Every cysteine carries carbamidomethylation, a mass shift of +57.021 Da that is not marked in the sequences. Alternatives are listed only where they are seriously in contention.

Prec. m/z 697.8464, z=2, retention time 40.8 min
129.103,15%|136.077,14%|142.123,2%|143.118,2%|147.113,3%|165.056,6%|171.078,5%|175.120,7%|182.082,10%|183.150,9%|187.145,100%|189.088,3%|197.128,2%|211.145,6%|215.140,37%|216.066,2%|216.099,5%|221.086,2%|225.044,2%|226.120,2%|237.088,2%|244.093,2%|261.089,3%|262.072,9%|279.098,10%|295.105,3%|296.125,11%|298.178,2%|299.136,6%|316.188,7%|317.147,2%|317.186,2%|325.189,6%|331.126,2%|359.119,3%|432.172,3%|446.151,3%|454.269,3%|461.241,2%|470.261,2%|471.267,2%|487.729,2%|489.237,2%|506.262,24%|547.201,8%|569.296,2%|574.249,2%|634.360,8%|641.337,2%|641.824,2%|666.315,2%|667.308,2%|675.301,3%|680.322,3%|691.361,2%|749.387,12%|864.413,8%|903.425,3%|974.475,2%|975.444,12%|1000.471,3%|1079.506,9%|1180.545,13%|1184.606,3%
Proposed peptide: TLTSQDDKPLNY
Probability correct: 0.99
Runners-up: none in contention
Modified residues: none | Calculated mass: 1393.6725 Da | Precursor mass error: +4.1 ppm | Share of listed intensity explained: 76% | Protein: NF-kappa-B-activating protein (NKAP, Q8N5F7) | Observed mass: 1393.678 Da
Fragment annotation:
imm. Y	136.077
internal-TS-H2O	171.078
y(1)	182.082
internal-PL-CO	183.150
a(2)	187.145
internal-TS	189.088
b(2)-H2O	197.128
internal-PL	211.145
b(2)	215.140
internal-SQ	216.099
internal-QD	244.093
y(2)-NH3	279.098
y(2)	296.125
b(3)-H2O	298.178
internal-TSQ-H2O	299.136
b(3)	316.188
internal-TSQ	317.147
internal-PLN	325.189
internal-SQD	331.126
internal-QDD	359.119
internal-TSQD	432.172
internal-SQDD	446.151
internal-DKPL	454.269
y(8)-H2O^2+	487.729
y(4)-NH3	489.237
y(4)	506.262
y(5)	634.360
y(6)	749.387
y(7)	864.413
y(8)-NH3	975.444
y(9)	1079.506
y(10)	1180.545

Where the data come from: Source species: Homo sapiens. Fragmentation used: HCD.